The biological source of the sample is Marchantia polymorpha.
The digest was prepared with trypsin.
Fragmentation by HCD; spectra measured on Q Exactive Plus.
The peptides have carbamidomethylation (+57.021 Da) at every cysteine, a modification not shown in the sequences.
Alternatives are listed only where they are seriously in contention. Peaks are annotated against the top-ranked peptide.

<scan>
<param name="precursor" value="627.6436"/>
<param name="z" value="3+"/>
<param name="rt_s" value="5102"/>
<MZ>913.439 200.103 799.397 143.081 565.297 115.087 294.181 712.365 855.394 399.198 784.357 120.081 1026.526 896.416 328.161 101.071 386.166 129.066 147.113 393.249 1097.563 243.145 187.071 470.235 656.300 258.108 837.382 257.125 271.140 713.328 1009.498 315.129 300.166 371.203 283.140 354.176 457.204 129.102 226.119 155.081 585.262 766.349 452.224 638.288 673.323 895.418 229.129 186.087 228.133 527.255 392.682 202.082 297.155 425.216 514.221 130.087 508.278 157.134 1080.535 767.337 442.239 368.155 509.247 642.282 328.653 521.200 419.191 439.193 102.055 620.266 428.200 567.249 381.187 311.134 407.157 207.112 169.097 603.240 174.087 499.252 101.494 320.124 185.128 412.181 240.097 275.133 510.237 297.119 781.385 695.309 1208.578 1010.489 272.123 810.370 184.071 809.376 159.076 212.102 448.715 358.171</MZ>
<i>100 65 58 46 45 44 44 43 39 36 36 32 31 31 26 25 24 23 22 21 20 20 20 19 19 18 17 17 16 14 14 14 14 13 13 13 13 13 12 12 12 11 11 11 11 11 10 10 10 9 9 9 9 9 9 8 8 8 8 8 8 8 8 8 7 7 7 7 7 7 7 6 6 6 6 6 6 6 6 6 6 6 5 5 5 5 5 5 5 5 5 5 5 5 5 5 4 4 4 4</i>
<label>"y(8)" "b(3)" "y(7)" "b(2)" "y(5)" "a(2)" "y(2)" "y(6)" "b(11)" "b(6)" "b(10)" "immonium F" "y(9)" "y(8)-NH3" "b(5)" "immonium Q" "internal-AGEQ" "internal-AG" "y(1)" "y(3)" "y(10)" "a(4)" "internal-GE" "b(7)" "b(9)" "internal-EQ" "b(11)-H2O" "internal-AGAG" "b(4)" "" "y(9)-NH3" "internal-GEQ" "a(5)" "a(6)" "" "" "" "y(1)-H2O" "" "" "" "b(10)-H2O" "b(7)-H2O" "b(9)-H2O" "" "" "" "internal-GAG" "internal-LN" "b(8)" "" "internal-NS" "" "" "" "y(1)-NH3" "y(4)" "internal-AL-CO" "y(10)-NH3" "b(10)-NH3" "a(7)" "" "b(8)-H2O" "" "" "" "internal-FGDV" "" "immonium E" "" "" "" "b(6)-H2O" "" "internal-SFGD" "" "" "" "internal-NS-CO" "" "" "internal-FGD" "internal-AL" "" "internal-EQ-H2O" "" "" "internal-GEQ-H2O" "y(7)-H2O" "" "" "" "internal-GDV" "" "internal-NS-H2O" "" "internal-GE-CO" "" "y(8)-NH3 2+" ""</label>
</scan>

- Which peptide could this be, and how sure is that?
  AAGAGAAGEQALNSFGDVFK (99%)